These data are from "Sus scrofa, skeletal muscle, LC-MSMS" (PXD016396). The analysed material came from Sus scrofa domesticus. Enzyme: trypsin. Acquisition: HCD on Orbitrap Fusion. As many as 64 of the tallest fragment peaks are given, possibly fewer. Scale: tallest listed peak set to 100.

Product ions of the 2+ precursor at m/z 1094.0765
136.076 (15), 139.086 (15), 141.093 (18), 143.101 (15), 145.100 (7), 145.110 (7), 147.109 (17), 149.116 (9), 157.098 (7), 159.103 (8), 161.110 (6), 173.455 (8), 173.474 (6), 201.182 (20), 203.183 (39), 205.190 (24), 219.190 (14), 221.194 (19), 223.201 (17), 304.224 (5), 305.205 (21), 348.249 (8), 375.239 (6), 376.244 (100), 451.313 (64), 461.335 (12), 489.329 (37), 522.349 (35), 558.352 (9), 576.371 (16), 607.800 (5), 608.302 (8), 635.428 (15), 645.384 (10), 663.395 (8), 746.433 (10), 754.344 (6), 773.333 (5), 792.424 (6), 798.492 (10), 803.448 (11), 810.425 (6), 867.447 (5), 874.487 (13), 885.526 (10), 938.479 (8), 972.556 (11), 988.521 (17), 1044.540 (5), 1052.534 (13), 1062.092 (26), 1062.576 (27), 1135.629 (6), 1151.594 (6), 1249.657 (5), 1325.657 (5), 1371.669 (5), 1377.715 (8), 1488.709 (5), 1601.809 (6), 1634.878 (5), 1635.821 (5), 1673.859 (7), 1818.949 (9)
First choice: [iTRAQ8plex]-ALSSM[Oxidation]GANYSSYLAK[iTRAQ8plex] 99%
Modified residues: an iTRAQ 8-plex tag on the N-terminus, oxidation on M5 and an iTRAQ 8-plex tag on K15 | Precursor error: -5.4 ppm | Bond coverage: 13 of 14 | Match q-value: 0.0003 | Source protein: Troponin T, fast skeletal muscle (TNNT3, Q75NG9) | Residues: 159-173 | Taxon: Sus scrofa | Precursor neutral mass: 2186.138 Da | Order taken from the database: none
Ions assigned: [(376.244, "b1"), (451.313, "y1"), (489.329, "b2"), (522.349, "y2"), (988.521, "b8-CH4SO"), (635.428, "y3"), (136.076, "immonium Y"), (874.487, "b7-CH4SO"), (1052.534, "b8"), (461.335, "a2"), (803.448, "b6-CH4SO"), (972.556, "y6"), (885.526, "y5"), (645.384, "b4-H2O"), (798.492, "y4"), (558.352, "b3-H2O"), (348.249, "a1"), (938.479, "b7"), (1377.715, "y10"), (663.395, "b4"), (1151.594, "b9-CH4SO"), (1135.629, "y7"), (810.425, "b5"), (1325.657, "b11-CH4SO"), (1249.657, "y8"), (867.447, "b6"), (1488.709, "b12-CH4SO")]